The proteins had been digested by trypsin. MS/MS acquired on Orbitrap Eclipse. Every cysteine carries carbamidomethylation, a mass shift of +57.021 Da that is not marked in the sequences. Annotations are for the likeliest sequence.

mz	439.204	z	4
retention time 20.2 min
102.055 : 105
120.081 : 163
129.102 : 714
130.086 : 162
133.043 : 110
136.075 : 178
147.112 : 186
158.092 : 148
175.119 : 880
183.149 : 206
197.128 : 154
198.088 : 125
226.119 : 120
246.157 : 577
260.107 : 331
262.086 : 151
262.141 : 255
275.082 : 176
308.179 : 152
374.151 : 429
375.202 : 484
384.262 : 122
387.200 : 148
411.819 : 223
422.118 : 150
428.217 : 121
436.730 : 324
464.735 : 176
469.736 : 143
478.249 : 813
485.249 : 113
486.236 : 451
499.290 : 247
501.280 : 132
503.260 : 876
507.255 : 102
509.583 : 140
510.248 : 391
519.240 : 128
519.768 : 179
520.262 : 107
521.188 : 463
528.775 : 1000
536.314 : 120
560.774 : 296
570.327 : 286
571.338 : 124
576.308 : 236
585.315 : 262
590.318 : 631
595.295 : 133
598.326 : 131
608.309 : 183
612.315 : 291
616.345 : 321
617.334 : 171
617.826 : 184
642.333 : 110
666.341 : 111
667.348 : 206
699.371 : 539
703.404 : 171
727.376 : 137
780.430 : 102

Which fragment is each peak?
imm E (102.055), imm F (120.081), imm C(cam) (133.043), y1-NH3 (158.092), y1 (175.119), b2 (260.107), y4 2+ (308.179), b3 (374.151), int. CNM[Oxidation] (422.118), y6-NH3 2+ (428.217), y6 2+ (436.730), y7-CH4SO 2+ (478.249), y7 2+ (510.248), b4 (521.188), y8-CH4SO 2+ (528.775), y8 2+ (560.774), y4-NH3 (598.326), y9-H2O 2+ (608.309)

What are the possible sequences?
VCNM[Oxidation]LTM[Oxidation]QEFHRR
Confidence in the match: very strong
Lower-ranked matches: none

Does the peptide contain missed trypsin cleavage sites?
1 (after R12).

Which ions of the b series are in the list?
b2, b3 and b4.